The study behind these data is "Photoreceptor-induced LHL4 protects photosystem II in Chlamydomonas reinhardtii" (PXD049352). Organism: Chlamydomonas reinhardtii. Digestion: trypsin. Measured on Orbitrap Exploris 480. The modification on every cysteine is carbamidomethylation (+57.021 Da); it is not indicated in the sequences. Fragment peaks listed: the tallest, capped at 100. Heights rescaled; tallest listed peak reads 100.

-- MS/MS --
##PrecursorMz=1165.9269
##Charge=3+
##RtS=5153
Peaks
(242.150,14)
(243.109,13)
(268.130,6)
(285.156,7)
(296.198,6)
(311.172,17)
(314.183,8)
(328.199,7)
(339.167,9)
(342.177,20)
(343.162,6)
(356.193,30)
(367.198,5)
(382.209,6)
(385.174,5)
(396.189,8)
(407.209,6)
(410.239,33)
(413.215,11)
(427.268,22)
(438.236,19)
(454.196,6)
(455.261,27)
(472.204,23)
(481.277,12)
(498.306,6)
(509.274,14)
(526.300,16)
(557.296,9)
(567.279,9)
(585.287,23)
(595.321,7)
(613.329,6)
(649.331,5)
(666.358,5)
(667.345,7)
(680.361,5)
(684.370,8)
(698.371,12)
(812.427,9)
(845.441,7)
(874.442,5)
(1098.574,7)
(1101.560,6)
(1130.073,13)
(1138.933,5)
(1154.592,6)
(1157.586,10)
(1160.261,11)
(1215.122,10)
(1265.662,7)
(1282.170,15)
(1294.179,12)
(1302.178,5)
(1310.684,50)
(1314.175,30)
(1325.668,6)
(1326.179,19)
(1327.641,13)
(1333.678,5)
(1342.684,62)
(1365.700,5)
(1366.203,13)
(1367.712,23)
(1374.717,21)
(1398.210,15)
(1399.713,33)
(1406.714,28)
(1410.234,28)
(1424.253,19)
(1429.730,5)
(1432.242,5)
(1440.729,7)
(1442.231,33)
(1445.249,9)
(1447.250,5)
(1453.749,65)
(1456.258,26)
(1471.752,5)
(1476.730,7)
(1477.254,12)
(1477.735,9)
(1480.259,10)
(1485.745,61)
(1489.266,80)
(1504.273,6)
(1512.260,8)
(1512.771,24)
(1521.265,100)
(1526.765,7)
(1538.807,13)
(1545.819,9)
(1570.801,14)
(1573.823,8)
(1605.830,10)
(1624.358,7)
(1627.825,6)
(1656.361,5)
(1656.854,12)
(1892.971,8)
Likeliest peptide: LGANVASAQGPTGLGKYLM[Oxidation]RSPTGEIIFGGETMR
Est. probability: 80%
Alternative assignments: LGANVASAQGPTGLGKYLMRSPTGEIIFGGETM[Oxidation]R (prob. 10%)
Species: Chlamydomonas reinhardtii | Observed mass: 3494.759 Da
Marked peaks, taking the likeliest candidate: 1521.27 = y29 2+, 1489.27 = y29-CH4SO 2+, 1453.75 = y28-CH4SO 2+, 1342.68 = y25 2+, 1485.75 = y28 2+, 1310.68 = y25-CH4SO 2+, 1442.23 = y27 2+, 356.19 = b4, 1314.18 = y24 2+, 1406.71 = y26 2+, 1410.23 = y27-CH4SO 2+, 455.26 = b5, 1512.77 = y29-H2O 2+ isotope, 427.27 = a5, 1374.72 = y26-CH4SO 2+, 342.18 = internal-GANV, 438.24 = b5-NH3, 526.30 = b6, 1282.17 = y24-CH4SO 2+, 1398.21 = y26-NH3 2+, 1570.80 = y30 2+, 242.15 = b3, 509.27 = b6-NH3, 243.11 = internal-GAN, 1538.81 = y30-CH4SO 2+, 1130.07 = y20 2+, 1160.26 = precursor-NH3 3+, 1215.12 = y22 2+, 1477.74 = y14-H2O isotope, 812.43 = b9, 339.17 = b4-NH3, 684.37 = b8, 1512.26 = y29-H2O 2+, 285.16 = internal-ANV, 328.20 = a4, 595.32 = b7-H2O, 667.35 = b8-NH3, 1476.73 = y14-H2O, 613.33 = b7, 498.31 = a6, 343.16 = internal-SPTG, 1101.56 = y19 2+, 407.21 = y3, 1627.83 = y31 2+, 1333.68 = y25-H2O 2+, 385.17 = internal-PTGE, 666.36 = b8-H2O, 1471.75 = b30-H2O 2+